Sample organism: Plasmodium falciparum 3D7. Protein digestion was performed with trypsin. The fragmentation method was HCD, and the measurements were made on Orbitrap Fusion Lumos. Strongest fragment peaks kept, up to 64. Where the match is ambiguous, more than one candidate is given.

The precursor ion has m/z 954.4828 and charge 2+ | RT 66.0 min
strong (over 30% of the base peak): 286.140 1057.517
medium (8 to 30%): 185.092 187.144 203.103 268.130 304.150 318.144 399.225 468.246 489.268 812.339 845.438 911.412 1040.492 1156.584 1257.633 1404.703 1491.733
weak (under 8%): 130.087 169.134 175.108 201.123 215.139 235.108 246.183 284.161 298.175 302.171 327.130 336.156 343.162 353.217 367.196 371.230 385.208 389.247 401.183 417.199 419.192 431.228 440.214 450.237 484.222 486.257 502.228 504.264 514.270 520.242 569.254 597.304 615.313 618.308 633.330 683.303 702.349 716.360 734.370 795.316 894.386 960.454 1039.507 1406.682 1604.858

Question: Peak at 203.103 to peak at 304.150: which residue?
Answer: Peak-to-peak difference 101.047; matches threonine (T), residue mass 101.048.

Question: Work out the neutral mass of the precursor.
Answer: By the relation M = (m/z − 1.00728) × 2, M is 1906.951 Da.

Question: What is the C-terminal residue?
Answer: Lysine, i.e. K.

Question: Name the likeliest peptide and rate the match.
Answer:
1. TTTISFTVPDNLENEVK, firm

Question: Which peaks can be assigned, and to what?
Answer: [(246.183, "y2"), (489.268, "y4"), (618.308, "y5"), (845.438, "y7"), (1057.517, "y9"), (1156.584, "y10"), (1257.633, "y11"), (1404.703, "y12"), (1491.733, "y13"), (203.103, "b2"), (304.150, "b3"), (504.264, "b5"), (130.087, "y1-NH3"), (1039.507, "y9-H2O"), (1040.492, "y9-NH3"), (185.092, "b2-H2O"), (286.140, "b3-H2O"), (399.225, "b4-H2O"), (486.257, "b5-H2O"), (633.330, "b6-H2O"), (734.370, "b7-H2O"), (175.108, "a2"), (187.144, "int TI-CO"), (201.123, "int IS"), (215.139, "int TI"), (235.108, "int SF"), (284.161, "int TIS-H2O"), (298.175, "int TVP"), (302.171, "int TIS"), (318.144, "int SFT-H2O"), (327.130, "int PDN"), (336.156, "int SFT"), (343.162, "int DNL"), (440.214, "int PDNL"), (569.254, "int PDNLE"), (683.303, "int PDNLEN")]

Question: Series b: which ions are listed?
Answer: b2, b3 and b5.

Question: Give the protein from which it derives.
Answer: Serine-repeat antigen protein 6 (SERA6, Q9TY96), residues 75 to 91.